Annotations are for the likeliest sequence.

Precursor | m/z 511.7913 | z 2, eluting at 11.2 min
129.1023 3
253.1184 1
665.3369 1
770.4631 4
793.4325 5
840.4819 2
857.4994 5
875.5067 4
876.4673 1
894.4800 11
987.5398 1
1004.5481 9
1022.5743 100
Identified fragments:
m/z 253.1184: y2
m/z 665.3369: y6
m/z 793.4325: y7
m/z 894.4800: y8
m/z 770.4631: b7
m/z 857.4994: b8
m/z 876.4673: y8-18
m/z 1022.5743: precursor
ID: KTKRQGASF
Posterior probability: 0.99
Molecular formula: C44H75N15O13 | Calculated mass: 1021.5669 Da | Precursor mass error: +1.1 ppm | Explained intensity: 87% | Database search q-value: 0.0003 | Measured neutral mass: 1021.568 Da | Order not fixed by the main ion series: R4-A7

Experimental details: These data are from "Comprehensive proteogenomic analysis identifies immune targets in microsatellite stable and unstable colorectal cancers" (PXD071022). The biological source of the sample is Homo sapiens. Sample details: material: primary tumor tissue (colon); clinical group: colorectal adenocarcinoma; extract: HLA class I peptides (W6/32 immunoprecipitation). The peptides were analyzed without enzymatic digestion. Acquisition instrument: Orbitrap Ascend.